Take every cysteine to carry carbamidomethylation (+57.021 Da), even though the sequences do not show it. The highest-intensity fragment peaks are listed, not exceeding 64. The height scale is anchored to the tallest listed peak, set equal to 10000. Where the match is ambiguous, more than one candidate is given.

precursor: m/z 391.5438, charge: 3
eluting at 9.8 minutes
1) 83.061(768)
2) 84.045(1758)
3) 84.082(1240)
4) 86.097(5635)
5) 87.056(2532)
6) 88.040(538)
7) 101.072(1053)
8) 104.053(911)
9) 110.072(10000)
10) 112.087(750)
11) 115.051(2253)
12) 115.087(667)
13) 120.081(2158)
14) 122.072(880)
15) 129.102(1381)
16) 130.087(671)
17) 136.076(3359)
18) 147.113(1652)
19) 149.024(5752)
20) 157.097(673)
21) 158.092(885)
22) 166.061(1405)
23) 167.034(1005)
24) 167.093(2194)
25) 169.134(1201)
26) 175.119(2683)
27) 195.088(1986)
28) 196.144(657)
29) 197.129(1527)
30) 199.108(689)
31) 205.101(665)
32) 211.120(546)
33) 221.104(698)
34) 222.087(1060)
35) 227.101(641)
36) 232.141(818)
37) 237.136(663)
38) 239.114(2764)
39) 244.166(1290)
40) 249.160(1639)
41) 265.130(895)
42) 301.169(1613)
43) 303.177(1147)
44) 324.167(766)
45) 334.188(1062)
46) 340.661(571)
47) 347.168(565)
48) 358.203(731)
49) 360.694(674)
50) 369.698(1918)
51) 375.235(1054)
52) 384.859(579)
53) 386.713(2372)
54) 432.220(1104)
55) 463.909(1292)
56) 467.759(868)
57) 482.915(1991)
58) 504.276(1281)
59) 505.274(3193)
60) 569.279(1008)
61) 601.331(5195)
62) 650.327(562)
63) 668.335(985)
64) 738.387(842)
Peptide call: THPVHPELSR
Reliability: very high, 99%
Mods: none
Elemental formula: C51H81N17O15
Mass error: -0.2 ppm
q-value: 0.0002
Stretches of unproven order: T1-H2, P3-V4, L8-S9
Ion assignments: y1 = 175.119; y3 = 375.235; y4 = 504.276; y5 = 601.331; y5^2+ = 301.169; y6 = 738.387; y6^2+ = 369.698; y8^2+ = 467.759; b2 = 239.114; y1-NH3 = 158.092; y6-H2O^2+ = 360.694; b2-H2O = 221.104; a2 = 211.120; int. HPV = 334.188; imm E-H2O = 84.045; imm L/I = 86.097; imm H = 110.072; imm R-NH3 = 112.087

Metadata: The peptides come from proteins digested with trypsin. Fragment ions were generated by HCD.